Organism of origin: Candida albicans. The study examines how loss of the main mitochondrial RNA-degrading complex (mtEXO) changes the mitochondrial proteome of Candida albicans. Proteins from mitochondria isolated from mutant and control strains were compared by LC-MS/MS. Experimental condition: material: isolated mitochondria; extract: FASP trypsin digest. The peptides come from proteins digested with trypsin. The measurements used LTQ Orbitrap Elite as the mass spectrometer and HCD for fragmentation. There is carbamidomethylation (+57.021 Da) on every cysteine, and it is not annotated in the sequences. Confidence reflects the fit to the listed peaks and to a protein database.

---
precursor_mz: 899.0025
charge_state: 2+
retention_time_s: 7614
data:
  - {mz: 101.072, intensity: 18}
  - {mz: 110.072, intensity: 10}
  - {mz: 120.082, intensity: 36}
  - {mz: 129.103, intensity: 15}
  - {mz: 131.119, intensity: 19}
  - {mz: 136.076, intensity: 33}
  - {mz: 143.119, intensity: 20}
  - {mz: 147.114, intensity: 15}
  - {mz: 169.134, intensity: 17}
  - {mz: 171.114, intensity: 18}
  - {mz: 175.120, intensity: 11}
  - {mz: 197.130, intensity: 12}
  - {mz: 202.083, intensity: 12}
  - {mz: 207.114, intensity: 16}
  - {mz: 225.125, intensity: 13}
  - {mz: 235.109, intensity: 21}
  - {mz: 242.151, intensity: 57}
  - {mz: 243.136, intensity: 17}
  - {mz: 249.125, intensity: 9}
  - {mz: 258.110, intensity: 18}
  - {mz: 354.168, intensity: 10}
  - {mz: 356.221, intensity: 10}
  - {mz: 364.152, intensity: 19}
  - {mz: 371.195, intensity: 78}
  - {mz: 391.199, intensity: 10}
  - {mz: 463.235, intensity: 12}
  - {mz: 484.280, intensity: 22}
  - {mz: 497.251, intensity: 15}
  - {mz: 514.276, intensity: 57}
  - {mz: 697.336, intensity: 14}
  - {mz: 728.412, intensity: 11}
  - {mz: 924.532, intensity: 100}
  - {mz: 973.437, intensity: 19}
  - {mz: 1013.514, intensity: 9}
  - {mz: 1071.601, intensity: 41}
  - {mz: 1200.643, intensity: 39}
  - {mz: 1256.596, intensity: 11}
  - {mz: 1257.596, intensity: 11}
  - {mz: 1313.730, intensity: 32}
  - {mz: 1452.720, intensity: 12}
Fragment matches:
ion	m/z
y1	175.120
y4	514.276
y6	728.412
y8	924.532
y9	1071.601
y10	1200.643
y11	1313.730
b2	242.151
b3	371.195
b4	484.280
y4-NH3	497.251
b2-NH3	225.125
b3-NH3	354.168
PV-CO internal	169.134
PV internal	197.130
EI internal	243.136
QE internal	258.110
EII internal	356.221
Q immonium	101.072
F immonium	120.082
Interpretation: LQEIIEFPVTIPNQR [confident, 99%]
Elemental formula: C82H133N21O24
Bond coverage: 9 of 14
Protein: Signal peptidase complex subunit (CAALFM_C405380CA, A0A1D8PMC2)
Observed mass: 1795.990 Da